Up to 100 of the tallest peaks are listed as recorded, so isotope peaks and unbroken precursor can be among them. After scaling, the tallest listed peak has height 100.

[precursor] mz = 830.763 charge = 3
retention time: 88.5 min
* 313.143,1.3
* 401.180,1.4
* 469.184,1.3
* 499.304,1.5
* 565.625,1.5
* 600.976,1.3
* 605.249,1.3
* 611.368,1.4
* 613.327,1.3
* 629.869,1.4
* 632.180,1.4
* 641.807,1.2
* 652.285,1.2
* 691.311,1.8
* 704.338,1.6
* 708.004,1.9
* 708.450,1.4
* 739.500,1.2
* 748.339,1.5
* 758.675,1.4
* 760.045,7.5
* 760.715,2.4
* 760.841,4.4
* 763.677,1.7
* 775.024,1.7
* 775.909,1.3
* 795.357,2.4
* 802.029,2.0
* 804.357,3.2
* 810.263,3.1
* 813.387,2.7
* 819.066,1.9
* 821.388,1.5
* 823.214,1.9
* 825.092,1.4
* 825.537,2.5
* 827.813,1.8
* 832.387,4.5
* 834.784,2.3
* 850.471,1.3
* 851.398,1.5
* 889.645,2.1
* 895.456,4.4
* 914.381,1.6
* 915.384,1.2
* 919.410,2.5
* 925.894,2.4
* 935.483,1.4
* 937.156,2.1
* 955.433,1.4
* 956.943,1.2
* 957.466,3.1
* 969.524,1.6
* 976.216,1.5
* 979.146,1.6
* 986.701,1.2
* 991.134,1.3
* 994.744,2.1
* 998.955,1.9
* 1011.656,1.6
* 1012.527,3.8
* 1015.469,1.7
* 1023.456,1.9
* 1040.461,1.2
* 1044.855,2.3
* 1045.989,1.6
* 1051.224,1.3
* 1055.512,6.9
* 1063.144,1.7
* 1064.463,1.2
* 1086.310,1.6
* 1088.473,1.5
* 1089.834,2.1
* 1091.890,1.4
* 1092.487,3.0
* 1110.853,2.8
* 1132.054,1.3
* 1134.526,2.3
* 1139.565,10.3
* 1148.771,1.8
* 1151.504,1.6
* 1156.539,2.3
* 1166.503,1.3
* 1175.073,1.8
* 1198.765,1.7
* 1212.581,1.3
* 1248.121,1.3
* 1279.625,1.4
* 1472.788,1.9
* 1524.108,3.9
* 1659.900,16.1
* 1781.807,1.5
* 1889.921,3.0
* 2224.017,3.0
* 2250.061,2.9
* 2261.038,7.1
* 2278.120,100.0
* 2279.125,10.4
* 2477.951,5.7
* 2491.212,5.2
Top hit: LVPASYADGVYQPLGEPHLPNPR
Est. probability: 60%
Close rivals: another sequence or form [40%]
Matched peaks: 2278.120 is y21, 2279.125 is y21 iso1, 1139.565 is y21++, 760.045 is y21+++, 1055.512 is y19++, 825.092 is precursor-NH3+++, 613.327 is b6-H2O

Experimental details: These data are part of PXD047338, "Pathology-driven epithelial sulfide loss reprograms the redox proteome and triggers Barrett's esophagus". The origin of the sample is Homo sapiens. The sample: material: esophageal biopsy. The peptides come from proteins digested with trypsin. The experiment used timsTOF Pro 2 as its mass spectrometer.